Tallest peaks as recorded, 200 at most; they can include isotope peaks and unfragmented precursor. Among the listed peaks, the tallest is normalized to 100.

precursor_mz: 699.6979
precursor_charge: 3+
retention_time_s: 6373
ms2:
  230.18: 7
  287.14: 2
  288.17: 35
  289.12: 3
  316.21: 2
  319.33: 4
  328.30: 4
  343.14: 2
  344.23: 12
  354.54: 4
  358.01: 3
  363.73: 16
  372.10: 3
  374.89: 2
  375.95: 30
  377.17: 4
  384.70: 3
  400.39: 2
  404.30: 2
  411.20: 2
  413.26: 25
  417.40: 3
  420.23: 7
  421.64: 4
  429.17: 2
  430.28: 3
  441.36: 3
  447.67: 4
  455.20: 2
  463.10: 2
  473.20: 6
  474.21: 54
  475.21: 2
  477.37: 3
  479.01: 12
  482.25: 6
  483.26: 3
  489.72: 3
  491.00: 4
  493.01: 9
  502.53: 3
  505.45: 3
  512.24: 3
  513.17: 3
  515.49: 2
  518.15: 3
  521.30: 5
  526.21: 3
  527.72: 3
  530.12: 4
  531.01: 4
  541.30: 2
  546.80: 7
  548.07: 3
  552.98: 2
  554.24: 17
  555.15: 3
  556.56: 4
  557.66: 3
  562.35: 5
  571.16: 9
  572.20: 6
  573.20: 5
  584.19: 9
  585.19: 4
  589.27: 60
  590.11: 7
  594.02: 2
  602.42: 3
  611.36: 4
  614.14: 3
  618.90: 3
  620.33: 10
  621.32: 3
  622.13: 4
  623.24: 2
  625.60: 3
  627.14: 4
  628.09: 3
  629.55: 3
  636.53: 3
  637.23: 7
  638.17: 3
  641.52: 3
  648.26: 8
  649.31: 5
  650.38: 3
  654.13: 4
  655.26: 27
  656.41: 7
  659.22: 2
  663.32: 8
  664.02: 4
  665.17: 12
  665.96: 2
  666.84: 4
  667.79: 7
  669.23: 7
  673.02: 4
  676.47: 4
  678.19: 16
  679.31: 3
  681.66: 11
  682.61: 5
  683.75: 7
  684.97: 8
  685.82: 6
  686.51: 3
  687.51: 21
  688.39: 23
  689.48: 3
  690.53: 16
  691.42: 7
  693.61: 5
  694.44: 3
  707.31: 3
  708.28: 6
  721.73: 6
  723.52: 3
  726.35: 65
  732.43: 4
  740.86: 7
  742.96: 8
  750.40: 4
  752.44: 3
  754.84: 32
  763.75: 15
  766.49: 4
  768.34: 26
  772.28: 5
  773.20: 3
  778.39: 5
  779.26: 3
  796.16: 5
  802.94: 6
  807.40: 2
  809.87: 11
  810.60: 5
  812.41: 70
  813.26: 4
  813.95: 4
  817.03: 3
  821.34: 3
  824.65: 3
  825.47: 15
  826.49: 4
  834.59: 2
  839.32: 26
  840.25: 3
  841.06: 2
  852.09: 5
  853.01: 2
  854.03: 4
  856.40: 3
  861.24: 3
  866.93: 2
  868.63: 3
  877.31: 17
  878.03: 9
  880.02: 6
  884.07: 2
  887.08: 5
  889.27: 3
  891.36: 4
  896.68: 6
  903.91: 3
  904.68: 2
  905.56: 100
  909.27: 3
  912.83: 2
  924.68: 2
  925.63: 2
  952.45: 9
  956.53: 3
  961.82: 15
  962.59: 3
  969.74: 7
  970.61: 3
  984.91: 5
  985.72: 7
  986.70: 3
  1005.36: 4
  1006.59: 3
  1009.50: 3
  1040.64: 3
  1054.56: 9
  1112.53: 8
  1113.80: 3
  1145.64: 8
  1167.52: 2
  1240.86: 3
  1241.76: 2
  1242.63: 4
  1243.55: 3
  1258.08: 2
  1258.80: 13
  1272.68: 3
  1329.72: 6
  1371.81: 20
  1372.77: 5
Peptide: (+229.16)-NPITIGC(+57.02)C(+57.02)IIHN(+0.98)GELR
Confidence: confident, 99%
Bonds covered: 13 of 15; Neutral mass: 2096.072 Da; Residues the ladder does not order: P2-I3, G13-E14
Peak assignments:
m/z 288.17: y2
m/z 344.23: b1
m/z 363.73: y6 2+
m/z 413.26: a2 or b6 2+
m/z 474.21: y4
m/z 475.21: y4 isotope
m/z 554.24: b3
m/z 555.15: b3 isotope
m/z 571.16: y5-H2O
m/z 589.27: y5
m/z 590.11: y5 isotope
m/z 655.26: b4
m/z 656.41: b4 isotope
m/z 665.17: y11 2+
m/z 726.35: y6
m/z 754.84: b11 2+
m/z 768.34: b5
m/z 812.41: b12 2+
m/z 825.47: b6
m/z 826.49: b6 isotope
m/z 839.32: y7
m/z 840.25: y7 isotope
m/z 877.31: y15 2+
m/z 905.56: b14 2+
m/z 952.45: y8
m/z 961.82: b15 2+
m/z 1112.53: y9
m/z 1145.64: b8
m/z 1258.80: b9
m/z 1371.81: b10
m/z 1372.77: b10 isotope

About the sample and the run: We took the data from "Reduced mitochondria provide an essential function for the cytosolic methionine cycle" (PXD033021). The biological source of the sample is Paratrimastix pyriformis. The digest was prepared with trypsin. Which instrument and fragmentation? Orbitrap Fusion and CID. Fragments were measured at unit resolution, so match them within 0.5 m/z.